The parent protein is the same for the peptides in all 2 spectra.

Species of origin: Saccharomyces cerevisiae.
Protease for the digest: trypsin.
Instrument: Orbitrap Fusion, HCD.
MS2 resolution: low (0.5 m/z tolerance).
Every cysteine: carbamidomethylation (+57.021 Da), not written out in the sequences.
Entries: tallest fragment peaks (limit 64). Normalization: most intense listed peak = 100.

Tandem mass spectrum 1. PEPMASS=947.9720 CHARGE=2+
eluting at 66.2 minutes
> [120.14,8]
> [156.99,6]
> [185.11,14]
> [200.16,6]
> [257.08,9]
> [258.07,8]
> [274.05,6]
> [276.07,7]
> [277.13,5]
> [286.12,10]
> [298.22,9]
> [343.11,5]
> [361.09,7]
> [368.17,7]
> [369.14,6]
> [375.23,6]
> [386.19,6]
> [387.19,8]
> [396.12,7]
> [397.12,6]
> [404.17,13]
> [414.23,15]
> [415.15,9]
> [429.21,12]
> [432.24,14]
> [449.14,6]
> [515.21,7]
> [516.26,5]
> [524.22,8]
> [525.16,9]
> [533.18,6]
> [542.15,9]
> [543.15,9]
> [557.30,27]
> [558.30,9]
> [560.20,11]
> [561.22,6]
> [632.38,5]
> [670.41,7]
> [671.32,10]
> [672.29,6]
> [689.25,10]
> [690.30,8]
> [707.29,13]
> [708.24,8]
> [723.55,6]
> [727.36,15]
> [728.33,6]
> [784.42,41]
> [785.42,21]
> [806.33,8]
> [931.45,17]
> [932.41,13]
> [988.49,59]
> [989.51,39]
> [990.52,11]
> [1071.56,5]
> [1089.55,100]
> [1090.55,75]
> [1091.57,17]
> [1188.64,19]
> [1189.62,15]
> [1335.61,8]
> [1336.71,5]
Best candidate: SSEGAQFVTGFGGIGAMLR(+10.01) (99%)
Labelled peaks:
> [120.14,8] "Imm-F"
> [156.99,6] "b2-H2O"
> [185.11,14] "y1"
> [200.16,6] "?"
> [257.08,9] "?"
> [258.07,8] "?"
> [274.05,6] "?"
> [276.07,7] "a3"
> [277.13,5] "?"
> [286.12,10] "b3-H2O"
> [298.22,9] "y2"
> [343.11,5] "b4-H2O"
> [361.09,7] "b4"
> [368.17,7] "?"
> [369.14,6] "?"
> [375.23,6] "?"
> [386.19,6] "?"
> [387.19,8] "?"
> [396.12,7] "?"
> [397.12,6] "?"
> [404.17,13] "a5"
> [414.23,15] "b5-H2O"
> [415.15,9] "?"
> [429.21,12] "y3"
> [432.24,14] "b5"
> [449.14,6] "?"
> [515.21,7] "?"
> [516.26,5] "?"
> [524.22,8] "?"
> [525.16,9] "?"
> [533.18,6] "?"
> [542.15,9] "b6-H2O"
> [543.15,9] "b6-NH3"
> [557.30,27] "y5"
> [558.30,9] "y5 13C"
> [560.20,11] "b6"
> [561.22,6] "?"
> [632.38,5] "?"
> [670.41,7] "y6"
> [671.32,10] "?"
> [672.29,6] "?"
> [689.25,10] "b7-H2O"
> [690.30,8] "?"
> [707.29,13] "b7"
> [708.24,8] "?"
> [723.55,6] "y14-H2O^2"
> [727.36,15] "y7"
> [728.33,6] "y7 13C"
> [784.42,41] "y8"
> [785.42,21] "y8 13C"
> [806.33,8] "b8"
> [931.45,17] "y9"
> [932.41,13] "?"
> [988.49,59] "y10"
> [989.51,39] "y10 13C"
> [990.52,11] "?"
> [1071.56,5] "y11-H2O"
> [1089.55,100] "y11"
> [1090.55,75] "y11 13C"
> [1091.57,17] "?"
> [1188.64,19] "y12"
> [1189.62,15] "y12 13C"
> [1335.61,8] "y13"
> [1336.71,5] "y13 13C"

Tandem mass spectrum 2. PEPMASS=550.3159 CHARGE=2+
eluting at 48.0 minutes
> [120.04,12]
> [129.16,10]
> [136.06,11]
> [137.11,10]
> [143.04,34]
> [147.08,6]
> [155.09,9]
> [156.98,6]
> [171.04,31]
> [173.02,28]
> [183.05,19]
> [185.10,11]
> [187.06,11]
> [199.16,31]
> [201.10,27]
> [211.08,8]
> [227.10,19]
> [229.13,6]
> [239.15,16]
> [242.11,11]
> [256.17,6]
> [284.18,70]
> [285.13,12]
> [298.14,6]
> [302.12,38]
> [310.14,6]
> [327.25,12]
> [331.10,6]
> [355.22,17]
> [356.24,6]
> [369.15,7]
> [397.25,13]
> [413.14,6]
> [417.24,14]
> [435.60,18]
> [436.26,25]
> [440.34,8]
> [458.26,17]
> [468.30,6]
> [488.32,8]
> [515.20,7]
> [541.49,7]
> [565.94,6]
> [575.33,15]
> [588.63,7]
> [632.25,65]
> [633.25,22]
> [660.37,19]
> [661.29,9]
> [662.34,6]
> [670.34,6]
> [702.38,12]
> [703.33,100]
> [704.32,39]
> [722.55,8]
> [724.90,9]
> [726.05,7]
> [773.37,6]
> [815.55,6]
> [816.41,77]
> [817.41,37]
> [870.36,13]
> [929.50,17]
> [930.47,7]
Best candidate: GLILAGSADFK(+8.01) (99%)
Labelled peaks:
> [120.04,12] "Imm-F"
> [129.16,10] "?"
> [136.06,11] "?"
> [137.11,10] "?"
> [143.04,34] "a2"
> [147.08,6] "?"
> [155.09,9] "y1"
> [156.98,6] "?"
> [171.04,31] "b2"
> [173.02,28] "?"
> [183.05,19] "?"
> [185.10,11] "?"
> [187.06,11] "?"
> [199.16,31] "?"
> [201.10,27] "?"
> [211.08,8] "?"
> [227.10,19] "?"
> [229.13,6] "?"
> [239.15,16] "?"
> [242.11,11] "?"
> [256.17,6] "a3"
> [284.18,70] "b3"
> [285.13,12] "?"
> [298.14,6] "?"
> [302.12,38] "y2"
> [310.14,6] "?"
> [327.25,12] "?"
> [331.10,6] "?"
> [355.22,17] "?"
> [356.24,6] "?"
> [369.15,7] "?"
> [397.25,13] "b4"
> [413.14,6] "?"
> [417.24,14] "y3"
> [435.60,18] "?"
> [436.26,25] "?"
> [440.34,8] "a5"
> [458.26,17] "?"
> [468.30,6] "b5"
> [488.32,8] "y4"
> [515.20,7] "?"
> [541.49,7] "p-H2O^2"
> [565.94,6] "?"
> [575.33,15] "y5"
> [588.63,7] "?"
> [632.25,65] "y6"
> [633.25,22] "y6 13C"
> [660.37,19] "?"
> [661.29,9] "?"
> [662.34,6] "?"
> [670.34,6] "?"
> [702.38,12] "?"
> [703.33,100] "y7"
> [704.32,39] "y7 13C"
> [722.55,8] "?"
> [724.90,9] "?"
> [726.05,7] "?"
> [773.37,6] "?"
> [815.55,6] "?"
> [816.41,77] "y8"
> [817.41,37] "y8 13C"
> [870.36,13] "?"
> [929.50,17] "y9"
> [930.47,7] "y9 13C"

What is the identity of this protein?
Eukaryotic peptide chain release factor subunit 1 (SUP45, P12385).

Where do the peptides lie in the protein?
GLILAGSADFK (220-230), SSEGAQFVTGFGGIGAMLR (391-409).

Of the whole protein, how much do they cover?
That is 30 of 437 residues, so 7%.